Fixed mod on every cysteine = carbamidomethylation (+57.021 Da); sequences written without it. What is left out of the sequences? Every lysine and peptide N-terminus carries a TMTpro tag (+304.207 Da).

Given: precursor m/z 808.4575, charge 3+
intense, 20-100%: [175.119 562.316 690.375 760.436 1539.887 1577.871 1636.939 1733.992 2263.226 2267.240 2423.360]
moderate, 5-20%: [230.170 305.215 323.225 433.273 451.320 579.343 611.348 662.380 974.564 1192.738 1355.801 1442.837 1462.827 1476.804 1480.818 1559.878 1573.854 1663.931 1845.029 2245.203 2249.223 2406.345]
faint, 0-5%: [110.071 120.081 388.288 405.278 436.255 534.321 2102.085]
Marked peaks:
| m/z | ion |
|---|---|
| 120.081 | immonium F |
| 175.119 | y1 |
| 305.215 | intact tag |
| 405.278 | a1 |
| 433.273 | b1 |
| 534.321 | a2 |
| 562.316 | b2 |
| 662.380 | a3 |
| 690.375 | b3 |
| 760.436 | y6 |
| 974.564 | internal PPPSYK |
| 1192.738 | y7 |
| 1355.801 | y8 |
| 1442.837 | y9 |
| 1539.887 | y10 |
| 1636.939 | y11 |
| 1663.931 | b9 |
| 1733.992 | y12 |
| 1845.029 | y13-NH3 |
| 2423.360 | prec |
Peptide call: QEQPPPSYKPLFLDR
Estimated confidence: 0.99
Mods: only the fixed ones | Elemental formula: C100[13C]14H177N23[15N]4O30 | Calculated mass: 2422.3506 Da | Error: +0.0 ppm | Explained intensity: 68% | Bonds covered: 10 of 14 | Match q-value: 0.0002 | Source protein: Proline-rich protein 7 (Prr7, P0C6T3) | Order not shown by the fragments: P10-D14

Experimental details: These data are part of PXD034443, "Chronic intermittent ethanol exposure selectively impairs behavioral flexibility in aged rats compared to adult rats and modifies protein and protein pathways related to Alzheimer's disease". Organism: Rattus norvegicus. Experimental condition: material: hippocampus; time: young adult (8 weeks old at start); tmt mix: ethanol gavage and water gavage rats; fraction: 6. Cleaved with trypsin. The spectra were recorded on Q Exactive HF.